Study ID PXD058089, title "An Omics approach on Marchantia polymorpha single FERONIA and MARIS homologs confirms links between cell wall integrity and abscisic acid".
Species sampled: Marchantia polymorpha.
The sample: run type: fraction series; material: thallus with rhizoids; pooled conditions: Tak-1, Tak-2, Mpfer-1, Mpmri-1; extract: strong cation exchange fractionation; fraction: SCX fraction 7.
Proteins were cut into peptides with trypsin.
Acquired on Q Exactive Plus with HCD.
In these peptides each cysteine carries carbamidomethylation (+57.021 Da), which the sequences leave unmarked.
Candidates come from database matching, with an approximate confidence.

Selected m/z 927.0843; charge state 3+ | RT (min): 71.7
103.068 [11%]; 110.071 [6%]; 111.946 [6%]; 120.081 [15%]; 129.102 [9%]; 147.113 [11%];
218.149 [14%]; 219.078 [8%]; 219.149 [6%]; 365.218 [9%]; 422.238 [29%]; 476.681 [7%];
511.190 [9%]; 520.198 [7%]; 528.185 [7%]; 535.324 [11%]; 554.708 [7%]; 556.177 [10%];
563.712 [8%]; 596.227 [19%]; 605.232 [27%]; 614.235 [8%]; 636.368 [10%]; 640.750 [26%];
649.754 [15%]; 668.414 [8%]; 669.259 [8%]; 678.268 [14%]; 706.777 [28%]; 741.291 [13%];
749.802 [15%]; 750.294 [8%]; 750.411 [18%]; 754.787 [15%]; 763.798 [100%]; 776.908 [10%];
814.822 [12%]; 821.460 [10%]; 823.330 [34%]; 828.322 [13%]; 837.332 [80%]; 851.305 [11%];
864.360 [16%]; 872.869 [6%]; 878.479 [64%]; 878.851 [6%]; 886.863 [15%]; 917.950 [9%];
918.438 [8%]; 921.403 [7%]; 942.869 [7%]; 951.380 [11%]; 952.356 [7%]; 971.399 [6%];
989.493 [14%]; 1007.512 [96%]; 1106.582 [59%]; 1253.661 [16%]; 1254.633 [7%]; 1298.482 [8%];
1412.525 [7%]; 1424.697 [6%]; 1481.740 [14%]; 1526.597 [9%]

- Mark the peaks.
  - 110.071: imm H
- 120.081: imm F
- 129.102: y1-H2O
- 147.113: y1
- 218.149: y2
- 219.078: a2
- 365.218: y3
- 422.238: y4
- 476.681: b9 2+
- 511.190: b10-H2O 2+
- 520.198: b10 2+
- 528.185: a5
- 535.324: y5
- 554.708: b11-H2O 2+
- 556.177: b5
- 563.712: b11 2+
- 605.232: b12-H2O 2+
- 614.235: b12 2+
- 636.368: y6
- 640.750: b13-H2O 2+
- 649.754: b13 2+
- 669.259: b14-H2O 2+
- 678.268: b14 2+
- 706.777: b15 2+
- 750.411: y7
- 754.787: b16-H2O 2+
- 763.798: b16 2+
- 821.460: y8
- 828.322: b17-H2O 2+
- 837.332: b17 2+
- 851.305: b8
- 878.479: y9
- 886.863: b18 2+
- 921.403: p-NH3 3+
- 942.869: b19-NH3 2+
- 951.380: b19 2+
- 952.356: b9
- 989.493: y10-H2O
- 1007.512: y10
- 1106.582: y11
- 1253.661: y12
- 1412.525: b15
- 1424.697: y14
- 1481.740: y15
- 1526.597: b16

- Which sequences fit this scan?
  {"DMDGHGTHTSSTAGGNFVEGANTLGFAK": 0.99}

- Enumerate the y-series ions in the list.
  y1, y2, y3, y4, y5, y6, y7, y8, y9, y10, y11, y12, y14 and y15.

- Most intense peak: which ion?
  The signal at m/z 763.798 is annotated b16 2+: the first 16 residues (DMDGHGTHTSSTAGGN), charge 2+.